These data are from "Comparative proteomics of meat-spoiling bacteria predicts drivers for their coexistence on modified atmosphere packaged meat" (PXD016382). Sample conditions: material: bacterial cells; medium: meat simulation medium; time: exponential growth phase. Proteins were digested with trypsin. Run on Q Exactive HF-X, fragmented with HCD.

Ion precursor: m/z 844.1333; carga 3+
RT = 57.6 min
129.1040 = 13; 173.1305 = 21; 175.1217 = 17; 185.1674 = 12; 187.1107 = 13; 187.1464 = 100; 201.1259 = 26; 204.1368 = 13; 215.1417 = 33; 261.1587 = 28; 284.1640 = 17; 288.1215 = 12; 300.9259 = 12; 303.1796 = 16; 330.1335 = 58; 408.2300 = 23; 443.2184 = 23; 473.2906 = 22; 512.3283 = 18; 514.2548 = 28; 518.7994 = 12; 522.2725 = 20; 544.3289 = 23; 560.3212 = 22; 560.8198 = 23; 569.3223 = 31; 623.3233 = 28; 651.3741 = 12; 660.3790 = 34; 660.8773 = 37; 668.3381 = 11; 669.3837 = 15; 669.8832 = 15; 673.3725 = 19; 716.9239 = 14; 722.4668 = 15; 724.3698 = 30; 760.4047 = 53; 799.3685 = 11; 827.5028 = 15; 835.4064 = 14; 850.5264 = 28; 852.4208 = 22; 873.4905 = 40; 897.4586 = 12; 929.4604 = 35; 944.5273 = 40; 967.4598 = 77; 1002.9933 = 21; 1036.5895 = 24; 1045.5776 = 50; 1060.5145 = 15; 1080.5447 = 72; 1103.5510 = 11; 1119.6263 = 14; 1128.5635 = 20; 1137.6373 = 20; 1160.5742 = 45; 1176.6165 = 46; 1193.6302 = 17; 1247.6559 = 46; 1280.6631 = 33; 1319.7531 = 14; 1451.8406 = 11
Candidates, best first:
  IERLPLQGETISIIDQTTNFGGK | 99%
Calculated monoisotopic mass: 2529.3439 Da | Matched intensity: 48% | Bonds covered: 15 of 22 | Order not shown by the fragments: I1-L4, P5-L6, G8-E9, D15-Q16, G22-K23
Peak annotations:
- y2, 204.1368
- y3, 261.1587
- y4, 408.2300
- y5, 522.2725
- y6, 623.3233
- y7, 724.3698
- y9, 967.4598
- y10, 1080.5447
- y11, 1193.6302
- y12, 1280.6631
- b4, 512.3283
- b6, 722.4668
- b7, 850.5264
- b9, 1036.5895
- b9^2+, 518.7994
- b10, 1137.6373
- b10^2+, 569.3223
- b12^2+, 669.3837
- y1-H2O, 129.1040
- y2-NH3, 187.1107
- y8-NH3, 835.4064
- b10-H2O, 1119.6263
- b10-H2O^2+, 560.3212
- b12-H2O, 1319.7531
- b12-H2O^2+, 660.3790
- b13-H2O^2+, 716.9239
- a2, 215.1417
- internal IS-CO, 173.1305
- internal IS, 201.1259
- internal GET, 288.1215
- b10-H2O^2+ 13C, 560.8198
- b12-H2O^2+ 13C, 660.8773
- b12^2+ 13C, 669.8832